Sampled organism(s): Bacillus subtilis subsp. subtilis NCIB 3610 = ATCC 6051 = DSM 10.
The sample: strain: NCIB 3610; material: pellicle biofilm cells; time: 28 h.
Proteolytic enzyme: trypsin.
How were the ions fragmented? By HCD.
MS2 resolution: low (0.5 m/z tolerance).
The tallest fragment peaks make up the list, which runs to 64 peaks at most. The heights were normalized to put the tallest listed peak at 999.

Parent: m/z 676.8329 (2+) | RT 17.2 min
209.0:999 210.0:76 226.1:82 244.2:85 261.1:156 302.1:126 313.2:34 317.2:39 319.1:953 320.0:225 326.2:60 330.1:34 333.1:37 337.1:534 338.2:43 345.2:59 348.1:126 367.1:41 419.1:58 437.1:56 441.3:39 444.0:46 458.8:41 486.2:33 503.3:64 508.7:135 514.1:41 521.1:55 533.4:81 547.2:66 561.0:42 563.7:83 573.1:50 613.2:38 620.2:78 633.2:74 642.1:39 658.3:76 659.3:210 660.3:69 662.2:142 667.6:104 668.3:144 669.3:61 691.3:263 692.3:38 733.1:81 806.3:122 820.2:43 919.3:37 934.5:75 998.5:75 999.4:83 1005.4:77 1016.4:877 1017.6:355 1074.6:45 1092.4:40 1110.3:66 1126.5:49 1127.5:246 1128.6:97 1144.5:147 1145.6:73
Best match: HAQPLDASNASNK
Posterior probability: 99%
Modified residues: none
Theoretical neutral mass: 1351.6480 Da
Explained intensity: 73%
Bond coverage: 9 of 12
From protein: Putative hydrolase YbfO (ybfO, O31455)
Protein's organism: Bacillus subtilis
Order not fixed by the main ion series: H1-A2, P4-L5, N12-K13
Matched peaks: b2 = 209.0 | b3-18 = 319.1 | y10 = 1016.4 | b3 = 337.1 | y10 M+1 = 1017.6 | y7 = 691.3 | y11-17 = 1127.5 | y2 = 261.1 | y11 = 1144.5 | b6 = 662.2 | y10^2 = 508.7 | y3 = 348.1 | y8 = 806.3 | precursor-18^2 = 667.6 | y11-17 M+1 = 1128.6 | y2-17 = 244.2 | y11-18^2 = 563.7 | y10-17 = 999.4 | y5 = 533.4 | y6 = 620.2 | b10 = 1005.4 | y10-18 = 998.5 | b9 = 934.5 | y11 M+1 = 1145.6 | b5 = 547.2 | y4 = 419.1 | y11-18 = 1126.5 | b11 = 1092.4 | y7 M+1 = 692.3 | y3-18 = 330.1